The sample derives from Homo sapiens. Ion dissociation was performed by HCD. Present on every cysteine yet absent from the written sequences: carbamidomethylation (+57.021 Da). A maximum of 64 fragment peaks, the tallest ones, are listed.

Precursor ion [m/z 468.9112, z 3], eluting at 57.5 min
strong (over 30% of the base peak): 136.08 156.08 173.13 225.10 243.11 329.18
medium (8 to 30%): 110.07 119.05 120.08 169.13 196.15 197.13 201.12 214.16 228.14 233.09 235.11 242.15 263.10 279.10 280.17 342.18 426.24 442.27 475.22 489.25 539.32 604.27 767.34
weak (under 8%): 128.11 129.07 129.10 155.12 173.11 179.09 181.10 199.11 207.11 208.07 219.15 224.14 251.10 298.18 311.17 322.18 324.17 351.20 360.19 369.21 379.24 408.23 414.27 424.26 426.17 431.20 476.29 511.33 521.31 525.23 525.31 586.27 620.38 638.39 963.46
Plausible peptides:
1. TVQIPVYDFVSH | firm, 99%
Modified residues: none
Precursor error: +2.3 ppm
Organism: Homo sapiens
Neutral mass: 1403.712 Da
Assigned peaks:
ion	m/z
immonium Y	136.08
b3+	329.18
y2+	243.11
y1+	156.08
a2+	173.13
y2-H2O+	225.10
immonium F	120.08
b2+	201.12
immonium H	110.07
internal PV-CO	169.13
internal PV	197.13
b4+	442.27
y4+	489.25
internal QI-CO	214.16
y3+	342.18
y5+	604.27
internal DF-CO	235.11
b5+	539.32
internal QI	242.15
y6+	767.34
internal YD	279.10
internal DF	263.10
internal PVYD	475.22
internal VQ	228.14
b4-H2O+	424.26
a4+	414.27
b5-H2O+	521.31
b3-H2O+	311.17
internal YD-CO	251.10
internal YDF	426.17
b6+	638.39
b6-H2O+	620.38
a5+	511.33
internal PVY	360.19
y3-H2O+	324.17
y5-H2O+	586.27
internal VYDF	525.23
y8+	963.46